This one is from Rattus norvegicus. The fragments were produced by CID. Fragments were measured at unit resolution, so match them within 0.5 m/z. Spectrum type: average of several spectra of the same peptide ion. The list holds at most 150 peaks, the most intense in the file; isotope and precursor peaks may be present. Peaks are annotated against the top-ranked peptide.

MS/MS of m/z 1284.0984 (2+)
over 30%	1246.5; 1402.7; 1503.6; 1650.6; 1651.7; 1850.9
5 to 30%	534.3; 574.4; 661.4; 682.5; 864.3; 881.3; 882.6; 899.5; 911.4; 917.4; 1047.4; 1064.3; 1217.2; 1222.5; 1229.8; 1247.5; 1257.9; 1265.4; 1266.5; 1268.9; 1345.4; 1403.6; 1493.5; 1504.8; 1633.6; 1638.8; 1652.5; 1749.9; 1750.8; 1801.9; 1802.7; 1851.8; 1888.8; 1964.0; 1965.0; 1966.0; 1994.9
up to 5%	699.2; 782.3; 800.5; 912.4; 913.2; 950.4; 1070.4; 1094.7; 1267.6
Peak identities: y5 at 574.4, y6 at 661.4, b7-H2O at 699.2, b8-H2O at 800.5, b9-H2O at 899.5, y8 at 911.4, y8 13C at 912.4, b9 at 917.4, b10-NH3 at 1047.4, b10 at 1064.3, b12 at 1222.5, y11 at 1246.5, y11 13C at 1247.5, y12 at 1345.4, y13 at 1402.7, y13 13C at 1403.6, b15 at 1493.5, y14 at 1503.6, y15-NH3 at 1633.6, b16-H2O at 1638.8, y15 at 1650.6, y15 13C at 1651.7, y16 at 1749.9, y16 13C at 1750.8, b17-H2O at 1801.9, y17 at 1850.9, y17 13C at 1851.8, b18-H2O at 1888.8, y18 at 1964.0, y18 13C at 1965.0
Peptide call: STDNSVITVFTGVGDYYSSGNDLR
How sure: 99%
Elemental formula: C110H167N29O42